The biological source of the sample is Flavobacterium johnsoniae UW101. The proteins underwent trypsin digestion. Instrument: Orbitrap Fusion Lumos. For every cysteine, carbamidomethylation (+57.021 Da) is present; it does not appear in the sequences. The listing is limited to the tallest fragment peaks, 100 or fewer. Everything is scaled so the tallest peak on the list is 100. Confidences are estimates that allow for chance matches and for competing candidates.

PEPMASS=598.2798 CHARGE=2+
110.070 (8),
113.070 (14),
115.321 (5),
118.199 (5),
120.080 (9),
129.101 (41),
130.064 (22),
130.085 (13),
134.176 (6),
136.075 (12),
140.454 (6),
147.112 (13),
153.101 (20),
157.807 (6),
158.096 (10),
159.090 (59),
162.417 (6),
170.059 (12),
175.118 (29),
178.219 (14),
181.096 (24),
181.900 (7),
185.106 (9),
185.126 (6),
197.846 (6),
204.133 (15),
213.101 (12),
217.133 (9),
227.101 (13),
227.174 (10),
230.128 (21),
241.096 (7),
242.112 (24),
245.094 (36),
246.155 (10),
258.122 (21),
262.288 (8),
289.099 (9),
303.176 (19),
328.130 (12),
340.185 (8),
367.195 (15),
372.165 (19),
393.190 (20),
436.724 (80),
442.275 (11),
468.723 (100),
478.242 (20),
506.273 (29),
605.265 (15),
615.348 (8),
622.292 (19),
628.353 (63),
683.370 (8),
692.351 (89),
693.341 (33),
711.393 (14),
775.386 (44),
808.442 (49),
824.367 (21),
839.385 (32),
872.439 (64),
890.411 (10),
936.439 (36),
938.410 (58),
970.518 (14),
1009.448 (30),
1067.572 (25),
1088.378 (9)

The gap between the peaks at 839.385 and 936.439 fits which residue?
Difference 97.054, in line with proline (P) (residue mass 97.053).

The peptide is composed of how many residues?
The peptide has 10 residues.

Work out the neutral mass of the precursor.
The value is 1194.545 Da, the product of (m/z − 1.00728) and 2.

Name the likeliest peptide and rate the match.
  ASTPM(+15.99)WLM(+15.99)AR, 0.99

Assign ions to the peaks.
y7++ 468.723, y5+ 692.351, y7-CH4SO++ 436.724, y7-CH4SO+ 872.439, y5-CH4SO+ 628.353, immonium W 159.090, y6-CH4SO+ 775.386, y7+ 936.439, y6+ 839.385, y4+ 506.273, y1+ 175.118, b3-H2O+ 242.112, y3+ 393.190, y4-CH4SO+ 442.275, y2+ 246.155
Another precursor seems to contribute: KPELFLTYGK/2 at m/z 598.34, with y1+ 147.112, y2+ 204.133, y3+ 367.195, b5+ 615.348, y8+ 970.518, y9+ 1067.572